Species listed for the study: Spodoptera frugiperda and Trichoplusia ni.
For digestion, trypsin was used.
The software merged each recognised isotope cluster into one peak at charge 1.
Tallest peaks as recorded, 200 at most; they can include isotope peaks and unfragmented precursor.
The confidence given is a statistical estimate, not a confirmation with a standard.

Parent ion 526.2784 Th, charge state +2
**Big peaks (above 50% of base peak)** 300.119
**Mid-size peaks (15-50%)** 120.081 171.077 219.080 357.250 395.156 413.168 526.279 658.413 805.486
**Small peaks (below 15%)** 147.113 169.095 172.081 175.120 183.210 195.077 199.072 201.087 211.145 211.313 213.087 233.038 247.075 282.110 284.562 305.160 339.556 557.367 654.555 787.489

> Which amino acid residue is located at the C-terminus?
That is lysine (K).

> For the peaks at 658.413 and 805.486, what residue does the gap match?
Gap of 147.073 observed, consistent with residue mass 147.068 for phenylalanine (F).

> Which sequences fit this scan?
#1 DMFTSLPLK: 0.99

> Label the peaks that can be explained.
120.081 imm(F), 147.113 y1, 211.145 LP internal, 219.080 a2, 247.075 b2, 357.250 y3, 526.279 parent^2, 557.367 y5, 658.413 y6, 805.486 y7

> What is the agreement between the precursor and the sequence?
The calculated m/z equals 526.2783; accordingly, the error equals +0.3 ppm.

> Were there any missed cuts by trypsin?
No, none.

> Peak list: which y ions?
y1, y3, y5, y6 and y7.

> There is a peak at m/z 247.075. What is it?
You are looking at b2 at m/z 247.075, which corresponds to the first 2 residues (DM), charge 1+.